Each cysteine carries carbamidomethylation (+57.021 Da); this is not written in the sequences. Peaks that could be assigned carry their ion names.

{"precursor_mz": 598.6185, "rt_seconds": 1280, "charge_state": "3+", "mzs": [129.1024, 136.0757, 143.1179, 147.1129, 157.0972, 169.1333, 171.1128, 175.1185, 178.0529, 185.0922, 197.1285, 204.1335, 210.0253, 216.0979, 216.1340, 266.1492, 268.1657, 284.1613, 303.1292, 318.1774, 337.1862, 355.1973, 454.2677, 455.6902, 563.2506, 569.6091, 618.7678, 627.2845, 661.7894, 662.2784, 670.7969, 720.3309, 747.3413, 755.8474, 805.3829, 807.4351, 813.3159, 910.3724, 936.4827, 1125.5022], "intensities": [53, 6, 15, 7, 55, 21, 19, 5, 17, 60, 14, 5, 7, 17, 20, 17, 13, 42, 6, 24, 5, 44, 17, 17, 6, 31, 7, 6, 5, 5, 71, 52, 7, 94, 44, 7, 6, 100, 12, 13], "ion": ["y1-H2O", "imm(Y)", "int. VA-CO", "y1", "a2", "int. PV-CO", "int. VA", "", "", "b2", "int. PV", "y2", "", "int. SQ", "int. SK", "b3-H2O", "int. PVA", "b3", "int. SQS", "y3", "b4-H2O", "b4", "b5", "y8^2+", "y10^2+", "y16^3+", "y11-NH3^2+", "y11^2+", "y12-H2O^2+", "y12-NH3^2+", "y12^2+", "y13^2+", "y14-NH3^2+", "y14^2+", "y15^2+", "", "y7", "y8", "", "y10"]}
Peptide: SPVAVSQSKPGCYDNGK, 0.99
Formula: C75H120N22O27S
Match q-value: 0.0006
Source protein: Fibronectin (FN1, P02751)
Position in protein: 41-57
Protein's organism: Homo sapiens
Measured neutral mass: 1792.834 Da
Termini: one end was not made by the enzyme
Residues the ladder does not order: S8-K9, G11-D14

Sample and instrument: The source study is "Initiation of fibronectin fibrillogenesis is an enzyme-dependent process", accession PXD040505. Taxon: Homo sapiens. Cleaved with trypsin. The data were collected using HCD fragmentation.